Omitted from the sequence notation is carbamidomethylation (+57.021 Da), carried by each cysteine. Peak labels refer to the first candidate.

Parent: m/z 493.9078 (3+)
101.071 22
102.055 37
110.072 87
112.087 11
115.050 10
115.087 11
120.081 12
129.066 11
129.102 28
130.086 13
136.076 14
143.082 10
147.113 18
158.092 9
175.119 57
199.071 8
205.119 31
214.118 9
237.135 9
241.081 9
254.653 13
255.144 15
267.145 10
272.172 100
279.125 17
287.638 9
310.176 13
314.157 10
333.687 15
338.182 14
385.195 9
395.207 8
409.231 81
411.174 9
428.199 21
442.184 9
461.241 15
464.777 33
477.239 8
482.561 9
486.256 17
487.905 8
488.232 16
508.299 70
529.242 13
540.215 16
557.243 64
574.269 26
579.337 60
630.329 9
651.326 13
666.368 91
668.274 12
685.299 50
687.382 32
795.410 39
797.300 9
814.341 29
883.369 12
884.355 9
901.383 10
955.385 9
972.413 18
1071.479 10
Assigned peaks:
  175.119 y1+
  272.172 y2+
  409.231 y3+
  205.119 y3++
  508.299 y4+
  254.653 y4++
  579.337 y5+
  666.368 y6+
  333.687 y6++
  795.410 y7+
  314.157 b2+
  428.199 b3+
  557.243 b4+
  279.125 b4++
  685.299 b5+
  814.341 b6+
  901.383 b7+
  972.413 b8+
  1071.479 b9+
  158.092 y1-NH3+
  255.144 y2-NH3+
  411.174 b3-NH3+
  540.215 b4-NH3+
  668.274 b5-NH3+
  883.369 b7-H2O+
  884.355 b7-NH3+
  442.184 b7-H2O++
  955.385 b8-NH3+
  487.905 parent-H2O+++
  488.232 parent-NH3+++
  237.135 internal-VH
  395.207 internal-SAVH
  101.071 Q immonium
  102.055 E immonium
  110.072 H immonium
  112.087 R-NH3 immonium
Hits:
1. (carb)-NRNEQESAVHPR, 0.99
Monoisotopic mass: 1478.6975 Da
Intensity explained: 73%
Bond coverage: 10 of 11
Protein's organism: Homo sapiens
Order taken from the database: N1-R2

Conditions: Material from Homo sapiens was analysed. The sample: material: cell line; strain: KURAMOCHI. The protease here was trypsin. Fragmentation was carried out by HCD.